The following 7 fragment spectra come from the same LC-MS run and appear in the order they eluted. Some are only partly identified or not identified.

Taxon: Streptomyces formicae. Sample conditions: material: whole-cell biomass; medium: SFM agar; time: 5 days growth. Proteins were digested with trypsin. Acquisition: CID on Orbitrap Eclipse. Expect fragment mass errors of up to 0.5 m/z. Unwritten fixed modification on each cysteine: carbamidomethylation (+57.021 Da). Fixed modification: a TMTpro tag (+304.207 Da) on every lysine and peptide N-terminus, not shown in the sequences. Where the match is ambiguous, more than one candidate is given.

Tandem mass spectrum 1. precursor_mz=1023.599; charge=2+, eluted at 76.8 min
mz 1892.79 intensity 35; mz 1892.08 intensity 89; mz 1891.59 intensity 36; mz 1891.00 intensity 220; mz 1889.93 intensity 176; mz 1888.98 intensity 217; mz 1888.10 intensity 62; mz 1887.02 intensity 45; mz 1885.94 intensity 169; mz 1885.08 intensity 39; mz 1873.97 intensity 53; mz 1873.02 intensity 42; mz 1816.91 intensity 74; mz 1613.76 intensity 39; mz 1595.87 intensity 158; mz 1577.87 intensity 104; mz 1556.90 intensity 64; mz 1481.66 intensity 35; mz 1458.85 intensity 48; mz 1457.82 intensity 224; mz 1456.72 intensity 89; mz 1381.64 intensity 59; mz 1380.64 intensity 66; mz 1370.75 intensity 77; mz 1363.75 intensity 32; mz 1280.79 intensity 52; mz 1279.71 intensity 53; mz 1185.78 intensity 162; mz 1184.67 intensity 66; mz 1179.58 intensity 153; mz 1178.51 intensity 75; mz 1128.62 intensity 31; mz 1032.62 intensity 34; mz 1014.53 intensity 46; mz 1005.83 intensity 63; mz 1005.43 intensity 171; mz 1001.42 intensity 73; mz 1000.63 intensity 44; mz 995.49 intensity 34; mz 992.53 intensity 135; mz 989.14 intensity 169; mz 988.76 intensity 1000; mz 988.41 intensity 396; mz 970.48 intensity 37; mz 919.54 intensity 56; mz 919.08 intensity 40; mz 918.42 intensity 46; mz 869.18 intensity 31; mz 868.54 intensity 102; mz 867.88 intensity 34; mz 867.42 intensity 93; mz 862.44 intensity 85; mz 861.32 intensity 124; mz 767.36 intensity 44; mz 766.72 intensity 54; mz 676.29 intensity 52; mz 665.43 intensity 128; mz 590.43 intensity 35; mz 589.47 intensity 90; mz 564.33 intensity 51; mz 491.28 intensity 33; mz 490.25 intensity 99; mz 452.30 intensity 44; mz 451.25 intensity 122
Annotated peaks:
- 451.25: y1 +K
- 564.33: y2 +L
- 665.43: y3 +T
- 867.42: y5 +TT
- 1184.67: y8 +GLF
- 1370.75: y10 +GQ(+0.98)
- 1457.82: y11 +S
- 1556.90: y12 +V
- 490.25: b2 +GQ
- 589.47: b3 +V
- 676.29: b4 +S
- 862.44: b6 +GQ(+0.98)
- 919.54: b7 +G
- 1032.62: b8 +L
- 1179.58: b9 +F
- 1595.87: b13
- 1363.75: b11-H2O
- 1577.87: b13-H2O
- 452.30: y1 iso1
- 491.28: b2 iso1
- 590.43: b3 iso1
- 1458.85: y11 iso1
Top hit: GQVSGQ(+0.98)GLFTTTLK [likely]; GQVSGQGLFTTTLK isolated at M+1 [long shot]

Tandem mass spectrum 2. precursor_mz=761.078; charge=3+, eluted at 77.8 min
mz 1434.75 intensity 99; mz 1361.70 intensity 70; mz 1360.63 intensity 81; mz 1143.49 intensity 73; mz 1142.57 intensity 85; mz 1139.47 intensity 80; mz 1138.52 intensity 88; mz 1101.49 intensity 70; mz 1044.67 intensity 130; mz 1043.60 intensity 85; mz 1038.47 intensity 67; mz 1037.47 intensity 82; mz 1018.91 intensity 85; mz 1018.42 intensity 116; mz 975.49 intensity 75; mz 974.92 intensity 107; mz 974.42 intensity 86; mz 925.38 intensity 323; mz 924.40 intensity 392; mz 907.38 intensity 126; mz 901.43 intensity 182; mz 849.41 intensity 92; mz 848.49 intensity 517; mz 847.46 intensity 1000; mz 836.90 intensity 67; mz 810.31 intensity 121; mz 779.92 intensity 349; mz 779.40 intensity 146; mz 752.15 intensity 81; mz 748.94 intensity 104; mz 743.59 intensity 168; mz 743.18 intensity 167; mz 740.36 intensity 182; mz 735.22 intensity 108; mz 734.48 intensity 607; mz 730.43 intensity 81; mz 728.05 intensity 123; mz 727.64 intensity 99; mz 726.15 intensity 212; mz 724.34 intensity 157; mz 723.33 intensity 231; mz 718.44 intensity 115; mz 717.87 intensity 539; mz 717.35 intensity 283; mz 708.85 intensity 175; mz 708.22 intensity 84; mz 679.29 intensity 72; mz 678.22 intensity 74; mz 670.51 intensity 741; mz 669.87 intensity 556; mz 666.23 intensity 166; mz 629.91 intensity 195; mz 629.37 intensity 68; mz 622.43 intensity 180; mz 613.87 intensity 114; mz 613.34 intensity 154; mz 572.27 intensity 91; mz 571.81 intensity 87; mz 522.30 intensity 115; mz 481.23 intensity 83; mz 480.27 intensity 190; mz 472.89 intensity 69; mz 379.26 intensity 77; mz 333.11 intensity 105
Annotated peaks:
- 333.11: y3 +SAR
- 480.27: y4 +F
- 666.23: y6 +GE
- 723.33: y7 +G
- 810.31: y8 +S
- 924.40: y9 +N
- 1037.47: y10 +I
- 1138.52: y11 +T
- 717.87: y14^2+ +PVV
- 734.48: b5
- 847.46: b6 +I
- 472.89: b7^2+ +P
- 1043.60: b8 +V
- 522.30: b8^2+
- 1142.57: b9 +V
- 622.43: b10^2+ +T
- 779.92: b13^2+ +INS
- 836.90: b15^2+ +GG
- 901.43: b16^2+ +E
- 974.42: b17^2+ +F
- 907.38: y9-NH3
- 613.34: b10-H2O^2+
- 669.87: b11-H2O^2+
- 1044.67: b19-H2O^2+
- 481.23: y4 iso1
- 848.49: b6 iso1
- 1038.47: y10 iso1
- 1139.47: y11 iso1
- 1143.49: b9 iso1
Top hit: AETAGIPVVTINSGGEFSAR isolated at M+1 [very likely]

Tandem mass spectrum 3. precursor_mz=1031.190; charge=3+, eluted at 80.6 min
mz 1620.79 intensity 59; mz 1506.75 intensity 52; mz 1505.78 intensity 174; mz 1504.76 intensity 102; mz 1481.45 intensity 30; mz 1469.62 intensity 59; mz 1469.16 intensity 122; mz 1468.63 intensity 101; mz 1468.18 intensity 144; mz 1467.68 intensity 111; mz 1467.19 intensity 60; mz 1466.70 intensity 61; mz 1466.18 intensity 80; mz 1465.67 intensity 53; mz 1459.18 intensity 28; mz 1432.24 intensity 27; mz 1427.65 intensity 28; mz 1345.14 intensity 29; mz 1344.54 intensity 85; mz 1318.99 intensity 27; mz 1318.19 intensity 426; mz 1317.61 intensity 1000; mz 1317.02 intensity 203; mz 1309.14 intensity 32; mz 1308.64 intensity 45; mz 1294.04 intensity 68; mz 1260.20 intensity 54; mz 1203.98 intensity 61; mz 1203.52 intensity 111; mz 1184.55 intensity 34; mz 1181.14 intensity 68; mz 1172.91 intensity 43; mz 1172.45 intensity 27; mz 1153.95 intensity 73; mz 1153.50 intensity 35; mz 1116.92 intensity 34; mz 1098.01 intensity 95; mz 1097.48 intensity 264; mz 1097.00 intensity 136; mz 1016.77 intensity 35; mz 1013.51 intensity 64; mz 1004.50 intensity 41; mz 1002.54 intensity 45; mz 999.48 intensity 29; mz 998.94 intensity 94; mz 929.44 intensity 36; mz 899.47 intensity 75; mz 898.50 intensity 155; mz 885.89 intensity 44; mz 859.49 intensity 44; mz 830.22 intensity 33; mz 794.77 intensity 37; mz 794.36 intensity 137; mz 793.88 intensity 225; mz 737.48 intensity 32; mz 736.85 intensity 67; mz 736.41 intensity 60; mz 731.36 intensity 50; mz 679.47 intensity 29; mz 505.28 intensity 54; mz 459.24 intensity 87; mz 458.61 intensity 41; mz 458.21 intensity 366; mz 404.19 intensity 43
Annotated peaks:
- 458.21: y4
- 898.50: y8
- 1013.51: y9 +D
- 1504.76: y14
- 1344.54: y24^2+
- 404.19: b1 +V
- 505.28: b2 +T
- 731.36: b4 +PE
- 859.49: b5 +Q
- 736.41: b10^2+
- 793.88: b11^2+ +D
- 885.89: b13^2+ +AL
- 929.44: b14^2+ +S
- 1097.48: b17^2+ +YGD
- 1153.50: b18^2+ +L
- 1203.52: b19^2+ +V
- 1317.61: b21^2+ +LD
- 899.47: y8 iso1
Top hit: VTPEQPERDDDALSYGDLVLDPVSR isolated at M+1 [very likely]

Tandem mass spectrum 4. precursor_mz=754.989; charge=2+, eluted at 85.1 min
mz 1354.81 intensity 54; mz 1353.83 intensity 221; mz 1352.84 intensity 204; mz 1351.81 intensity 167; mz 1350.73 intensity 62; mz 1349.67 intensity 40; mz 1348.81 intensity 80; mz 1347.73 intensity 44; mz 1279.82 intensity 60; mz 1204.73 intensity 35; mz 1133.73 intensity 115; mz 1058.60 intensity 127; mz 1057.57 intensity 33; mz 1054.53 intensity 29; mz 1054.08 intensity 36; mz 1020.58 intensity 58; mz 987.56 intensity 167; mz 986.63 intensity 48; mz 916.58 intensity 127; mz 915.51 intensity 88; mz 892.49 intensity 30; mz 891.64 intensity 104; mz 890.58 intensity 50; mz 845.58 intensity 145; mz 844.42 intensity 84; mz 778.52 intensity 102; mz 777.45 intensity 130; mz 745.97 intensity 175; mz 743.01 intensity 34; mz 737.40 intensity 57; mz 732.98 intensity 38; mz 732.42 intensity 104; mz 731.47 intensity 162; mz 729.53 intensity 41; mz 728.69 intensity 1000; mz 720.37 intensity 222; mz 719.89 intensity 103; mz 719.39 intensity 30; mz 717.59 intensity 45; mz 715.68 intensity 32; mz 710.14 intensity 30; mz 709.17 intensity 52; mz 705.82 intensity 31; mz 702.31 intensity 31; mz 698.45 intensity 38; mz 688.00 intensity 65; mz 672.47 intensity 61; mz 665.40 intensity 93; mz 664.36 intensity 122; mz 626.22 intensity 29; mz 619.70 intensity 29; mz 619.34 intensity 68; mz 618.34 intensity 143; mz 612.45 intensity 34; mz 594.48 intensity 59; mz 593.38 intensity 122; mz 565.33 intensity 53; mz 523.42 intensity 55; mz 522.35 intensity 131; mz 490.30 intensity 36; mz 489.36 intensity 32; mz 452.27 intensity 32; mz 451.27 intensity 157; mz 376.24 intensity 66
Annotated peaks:
- 451.27: y1 +K
- 522.35: y2 +A
- 593.38: y3 +A
- 664.36: y4 +A
- 777.45: y5 +I
- 890.58: y6 +I
- 376.24: b1 +A
- 489.36: b2 +L
- 618.34: b3 +E
- 731.47: b4 +I
- 844.42: b5 +I
- 915.51: b6 +A
- 986.63: b7 +A
- 1057.57: b8 +A
- 452.27: y1 iso1
- 523.42: y2 iso1
- 594.48: y3 iso1
- 619.34: b3 iso1
Top hit: ALEIIAAAK isolated at M+1 [near certain]

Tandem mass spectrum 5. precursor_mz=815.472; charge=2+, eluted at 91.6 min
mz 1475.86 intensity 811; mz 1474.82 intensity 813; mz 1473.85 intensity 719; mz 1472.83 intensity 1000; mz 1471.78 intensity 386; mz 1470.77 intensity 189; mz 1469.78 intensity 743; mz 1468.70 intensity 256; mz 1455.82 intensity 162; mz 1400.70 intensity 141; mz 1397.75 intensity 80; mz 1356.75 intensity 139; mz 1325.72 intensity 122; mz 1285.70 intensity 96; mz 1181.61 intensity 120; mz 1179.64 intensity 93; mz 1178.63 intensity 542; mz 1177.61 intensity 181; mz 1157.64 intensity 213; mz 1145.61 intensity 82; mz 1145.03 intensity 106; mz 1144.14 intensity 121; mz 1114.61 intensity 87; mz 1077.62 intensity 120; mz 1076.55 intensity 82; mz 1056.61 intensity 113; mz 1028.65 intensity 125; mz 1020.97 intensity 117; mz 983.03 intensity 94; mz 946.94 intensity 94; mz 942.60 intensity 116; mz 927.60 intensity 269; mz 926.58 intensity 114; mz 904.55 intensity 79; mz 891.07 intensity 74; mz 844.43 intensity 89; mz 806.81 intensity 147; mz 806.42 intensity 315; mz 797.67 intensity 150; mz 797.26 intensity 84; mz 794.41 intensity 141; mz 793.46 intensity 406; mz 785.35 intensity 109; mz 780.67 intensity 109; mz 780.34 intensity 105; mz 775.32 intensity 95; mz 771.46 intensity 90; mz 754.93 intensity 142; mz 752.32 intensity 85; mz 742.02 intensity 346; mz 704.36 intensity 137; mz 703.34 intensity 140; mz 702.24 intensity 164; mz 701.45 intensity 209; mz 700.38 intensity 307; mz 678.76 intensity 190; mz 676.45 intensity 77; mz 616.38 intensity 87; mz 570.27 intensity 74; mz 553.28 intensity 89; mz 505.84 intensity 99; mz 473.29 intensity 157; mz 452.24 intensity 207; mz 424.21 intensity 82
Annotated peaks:
- 473.29: y4
- 1076.55: y9
- 1177.61: y10 +T
- 452.24: b1 +F
- 553.28: b2 +T
- 700.38: b3 +F
- 926.58: b5 +IL
- 424.21: a1
- 785.35: a4
- 806.42: p-H2O^2+
Top hit: FTFILTEQAVR isolated at M+1 [toss-up]

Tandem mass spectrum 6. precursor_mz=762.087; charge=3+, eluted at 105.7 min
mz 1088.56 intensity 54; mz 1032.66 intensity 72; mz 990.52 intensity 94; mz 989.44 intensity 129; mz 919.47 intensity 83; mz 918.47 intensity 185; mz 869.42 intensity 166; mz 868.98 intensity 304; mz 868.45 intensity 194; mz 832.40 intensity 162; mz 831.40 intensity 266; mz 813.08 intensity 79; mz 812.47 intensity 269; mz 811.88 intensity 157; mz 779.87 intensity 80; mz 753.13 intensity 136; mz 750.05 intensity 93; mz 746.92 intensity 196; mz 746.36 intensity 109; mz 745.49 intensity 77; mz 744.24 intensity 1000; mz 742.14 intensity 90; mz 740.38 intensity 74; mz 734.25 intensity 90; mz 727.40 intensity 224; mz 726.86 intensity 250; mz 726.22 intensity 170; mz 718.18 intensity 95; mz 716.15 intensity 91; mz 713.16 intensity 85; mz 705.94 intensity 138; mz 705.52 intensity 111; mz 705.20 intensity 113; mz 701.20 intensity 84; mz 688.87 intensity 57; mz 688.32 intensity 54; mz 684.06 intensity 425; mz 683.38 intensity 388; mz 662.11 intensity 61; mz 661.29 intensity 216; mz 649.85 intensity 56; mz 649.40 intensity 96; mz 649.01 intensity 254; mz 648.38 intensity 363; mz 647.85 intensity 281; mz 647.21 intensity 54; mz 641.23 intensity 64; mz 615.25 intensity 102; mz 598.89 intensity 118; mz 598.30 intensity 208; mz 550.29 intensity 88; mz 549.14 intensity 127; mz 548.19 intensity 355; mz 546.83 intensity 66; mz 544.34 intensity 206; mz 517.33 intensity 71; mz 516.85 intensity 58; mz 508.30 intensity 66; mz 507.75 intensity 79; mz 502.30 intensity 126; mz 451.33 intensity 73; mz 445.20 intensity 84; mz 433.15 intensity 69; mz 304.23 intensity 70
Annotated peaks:
- 304.23: y2 +ER
- 433.15: y3 +E
- 548.19: y4 +D
- 661.29: y5 +L
- 831.40: y7 +GL
- 918.47: y8 +S
- 989.44: y9 +A
- 1088.56: y10 +V
- 1032.66: b7
- 648.38: b9^2+ +YV
- 683.38: b10^2+ +A
- 726.86: b11^2+ +S
- 811.88: b13^2+ +GL
- 868.98: b14^2+ +L
- 746.36: b12-H2O^2+
- 549.14: y4 iso1
- 662.11: y5 iso1
- 832.40: y7 iso1
- 919.47: y8 iso1
Top hit: ITLLDTAYVASGLLDEER isolated at M+1 [near certain]

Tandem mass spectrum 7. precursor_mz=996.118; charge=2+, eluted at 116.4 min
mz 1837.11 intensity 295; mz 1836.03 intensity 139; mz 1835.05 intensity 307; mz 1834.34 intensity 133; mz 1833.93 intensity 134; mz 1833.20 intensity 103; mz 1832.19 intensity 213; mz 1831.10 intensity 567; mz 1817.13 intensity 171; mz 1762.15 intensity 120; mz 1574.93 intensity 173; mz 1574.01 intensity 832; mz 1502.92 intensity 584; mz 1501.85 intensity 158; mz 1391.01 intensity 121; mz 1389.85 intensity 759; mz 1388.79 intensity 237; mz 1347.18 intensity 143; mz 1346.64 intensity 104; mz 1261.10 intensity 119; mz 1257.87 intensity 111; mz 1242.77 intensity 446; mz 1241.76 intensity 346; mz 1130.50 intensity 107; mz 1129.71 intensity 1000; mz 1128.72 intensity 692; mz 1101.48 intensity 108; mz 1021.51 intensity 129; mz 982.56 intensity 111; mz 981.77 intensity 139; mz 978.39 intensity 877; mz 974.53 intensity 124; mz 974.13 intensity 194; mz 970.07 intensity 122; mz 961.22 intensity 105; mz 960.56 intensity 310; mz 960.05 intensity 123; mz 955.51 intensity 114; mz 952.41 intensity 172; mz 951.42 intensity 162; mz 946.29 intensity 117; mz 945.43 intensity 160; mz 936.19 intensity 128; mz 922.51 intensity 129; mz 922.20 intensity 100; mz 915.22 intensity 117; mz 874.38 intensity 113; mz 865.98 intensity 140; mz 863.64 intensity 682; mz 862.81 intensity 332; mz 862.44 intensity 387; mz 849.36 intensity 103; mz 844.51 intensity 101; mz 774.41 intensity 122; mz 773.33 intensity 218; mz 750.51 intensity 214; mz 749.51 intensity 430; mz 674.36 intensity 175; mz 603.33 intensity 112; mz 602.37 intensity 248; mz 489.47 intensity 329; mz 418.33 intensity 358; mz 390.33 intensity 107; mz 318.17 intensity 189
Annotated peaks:
- 603.33: y5
- 1128.72: y10
- 1241.76: y11 +L
- 1388.79: y12 +F
- 1501.85: y13 +L
- 418.33: b1 +L
- 489.47: b2 +A
- 602.37: b3 +L
- 749.51: b4 +F
- 862.44: b5 +L
- 844.51: b5-H2O
- 390.33: a1
- 750.51: b4 iso1
Top hit: LALFLPITTLLSIDR isolated at M+1 [near certain]